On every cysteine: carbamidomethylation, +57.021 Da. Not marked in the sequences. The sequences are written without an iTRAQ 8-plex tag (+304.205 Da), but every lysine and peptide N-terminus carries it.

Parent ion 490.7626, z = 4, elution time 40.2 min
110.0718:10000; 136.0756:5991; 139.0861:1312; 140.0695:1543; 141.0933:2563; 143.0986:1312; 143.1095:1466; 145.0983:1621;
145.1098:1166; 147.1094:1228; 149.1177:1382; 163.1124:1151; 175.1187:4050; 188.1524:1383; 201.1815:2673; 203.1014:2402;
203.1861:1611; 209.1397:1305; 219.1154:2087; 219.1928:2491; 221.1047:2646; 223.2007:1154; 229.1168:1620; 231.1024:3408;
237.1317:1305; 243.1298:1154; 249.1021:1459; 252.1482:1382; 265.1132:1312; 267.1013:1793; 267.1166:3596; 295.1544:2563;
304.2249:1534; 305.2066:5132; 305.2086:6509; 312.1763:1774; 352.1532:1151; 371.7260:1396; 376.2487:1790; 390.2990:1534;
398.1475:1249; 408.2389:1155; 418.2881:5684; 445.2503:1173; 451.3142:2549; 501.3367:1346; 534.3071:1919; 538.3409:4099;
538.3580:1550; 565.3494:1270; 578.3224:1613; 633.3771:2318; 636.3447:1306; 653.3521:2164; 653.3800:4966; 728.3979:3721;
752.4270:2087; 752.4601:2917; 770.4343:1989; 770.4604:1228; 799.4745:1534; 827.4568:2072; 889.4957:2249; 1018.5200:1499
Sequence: ITEYMEHVDLIHR
Assignment confidence: almost certain
PTMs: only the fixed ones
Elemental formula: C80[13C]7H138N23[15N]O25S
Mass error: +1.1 ppm
Cleavages seen: 8 of 12
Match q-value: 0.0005
Organism: Felis catus
Peak annotations: 110.0718 Imm-H, 136.0756 Imm-Y, 175.1187 y1, 295.1544 y2-17, 305.2086 tag ion, 312.1763 y2, 390.2990 a1, 398.1475 internal-MEH, 408.2389 y3-17, 418.2881 b1, 445.2503 y7^2+, 501.3367 b2-18, 538.3409 y4, 636.3447 y5-17, 653.3800 y5, 752.4270 y6, 889.4957 y7, 1018.5200 y8

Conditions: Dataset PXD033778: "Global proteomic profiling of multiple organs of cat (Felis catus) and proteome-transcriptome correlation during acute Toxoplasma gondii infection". Sample: Felis catus. Recorded for this sample: time: 7 days post-infection. The protease here was trypsin. Note that the instrument was TripleTOF 5600.